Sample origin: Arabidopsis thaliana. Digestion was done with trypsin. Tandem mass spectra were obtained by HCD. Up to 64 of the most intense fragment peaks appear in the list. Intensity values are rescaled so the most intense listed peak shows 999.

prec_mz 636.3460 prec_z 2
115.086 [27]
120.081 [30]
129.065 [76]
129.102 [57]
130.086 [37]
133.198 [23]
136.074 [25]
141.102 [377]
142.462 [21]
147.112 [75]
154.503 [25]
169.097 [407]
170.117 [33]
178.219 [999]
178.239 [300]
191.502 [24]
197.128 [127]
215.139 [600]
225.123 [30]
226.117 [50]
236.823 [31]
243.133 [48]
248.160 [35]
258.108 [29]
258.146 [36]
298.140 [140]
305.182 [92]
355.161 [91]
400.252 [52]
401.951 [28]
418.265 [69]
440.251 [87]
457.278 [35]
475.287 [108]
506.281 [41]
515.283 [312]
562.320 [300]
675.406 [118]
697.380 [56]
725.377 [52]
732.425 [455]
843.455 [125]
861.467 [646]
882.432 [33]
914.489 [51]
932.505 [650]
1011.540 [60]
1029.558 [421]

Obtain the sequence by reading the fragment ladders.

The precursor is at m/z 636.3460, its charge is 2+, and its neutral mass is 1270.677 Da.

y series | from C-terminus | start H2O + H+ (19.018):
y1 147.112: +128.094 = K
y2 248.160: +101.048 = T
y3 305.182: +57.022 = G
y4 418.265: +113.083 = L/I
y5 475.287: +57.022 = G
y6 562.320: +87.033 = S
y7 675.406: +113.086 = L/I
y8 732.425: +57.019 = G
y9 861.467: +129.042 = E
y10 932.505: +71.038 = A
y11 1029.558: +97.053 = P
Beyond the last y ion, up to the whole peptide (MH+): 242.13 = possibly E + L/I, or K + N (order not shown)

What the steps support is [gap 242.13]PAEGLSGLGTK; they leave the rest open. I and L are not distinguished.

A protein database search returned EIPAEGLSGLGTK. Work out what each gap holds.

The gap of 242.13 is EI, calculated 242.127.
Total: 1270.677 Da calculated, 1270.677 Da from the precursor.

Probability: 0.99
Fragment ions: 147.11 [y1], 248.16 [y2], 305.18 [y3], 418.27 [y4], 475.29 [y5], 562.32 [y6], 675.41 [y7], 732.43 [y8], 861.47 [y9], 932.51 [y10], 1029.56 [y11], 515.28 [y11^2+], 243.13 [b2], 129.10 [y1-H2O], 130.09 [y1-NH3], 400.25 [y4-H2O], 457.28 [y5-H2O], 843.46 [y9-H2O], 914.49 [y10-H2O], 1011.54 [y11-H2O], 506.28 [y11-H2O^2+], 225.12 [b2-H2O], 215.14 [a2], 141.10 [internal PA-CO], 169.10 [internal PA], 258.11 [internal AEG], 258.15 [internal GLS], 298.14 [internal PAE], 355.16 [internal PAEG]